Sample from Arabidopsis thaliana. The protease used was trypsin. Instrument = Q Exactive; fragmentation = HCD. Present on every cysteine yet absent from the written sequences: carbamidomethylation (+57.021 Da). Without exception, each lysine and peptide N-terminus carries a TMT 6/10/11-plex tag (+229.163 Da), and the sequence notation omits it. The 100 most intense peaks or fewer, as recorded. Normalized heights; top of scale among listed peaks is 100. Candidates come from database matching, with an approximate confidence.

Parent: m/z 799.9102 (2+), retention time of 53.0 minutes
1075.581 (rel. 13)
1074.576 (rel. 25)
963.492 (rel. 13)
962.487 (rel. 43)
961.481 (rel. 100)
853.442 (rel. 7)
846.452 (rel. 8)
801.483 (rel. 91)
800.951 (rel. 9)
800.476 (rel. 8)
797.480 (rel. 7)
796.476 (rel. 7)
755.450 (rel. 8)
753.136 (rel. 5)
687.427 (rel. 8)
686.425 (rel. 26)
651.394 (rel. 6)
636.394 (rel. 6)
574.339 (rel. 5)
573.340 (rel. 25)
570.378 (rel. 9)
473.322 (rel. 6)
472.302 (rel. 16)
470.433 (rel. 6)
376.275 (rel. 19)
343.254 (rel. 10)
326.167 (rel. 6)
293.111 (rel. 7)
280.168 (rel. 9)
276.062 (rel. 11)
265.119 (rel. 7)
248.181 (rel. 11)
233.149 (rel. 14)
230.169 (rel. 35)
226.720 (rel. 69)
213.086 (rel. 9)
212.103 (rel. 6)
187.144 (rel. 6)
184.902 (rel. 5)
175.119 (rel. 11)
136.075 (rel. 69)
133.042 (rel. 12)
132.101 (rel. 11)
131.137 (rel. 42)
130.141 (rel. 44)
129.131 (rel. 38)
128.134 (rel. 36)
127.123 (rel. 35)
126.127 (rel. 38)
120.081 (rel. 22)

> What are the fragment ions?
m/z 132.101: y1 +L
m/z 233.149: y2 +T
m/z 343.254: b1 +L
m/z 573.340: b3 +ET
m/z 686.425: b4 +L
m/z 846.452: b5 +C
m/z 961.481: b6 +D
m/z 1074.576: b7 +L
m/z 265.119: YE-CO internal
m/z 276.062: CD internal
m/z 293.111: YE internal
m/z 133.042: immonium C(cam)
m/z 136.075: immonium Y
m/z 230.169: tag ion
m/z 126.127: reporter ion
m/z 127.123: reporter ion
m/z 128.134: reporter ion
m/z 129.131: reporter ion
m/z 130.141: reporter ion
m/z 131.137: reporter ion
m/z 574.339: b3 iso1
m/z 687.427: b4 iso1
m/z 962.487: b6 iso1
m/z 963.492: b6 iso2
m/z 1075.581: b7 iso1

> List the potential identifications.
LETLCDLYETL
Estimated confidence: secure
Other candidates: none found

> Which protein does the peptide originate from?
Eukaryotic initiation factor 4A-1 (EIF4A1, P41376), residues 266 to 276; it is shared, with other genes numbering 7.

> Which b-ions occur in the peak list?
b1, b3, b4, b5, b6 and b7.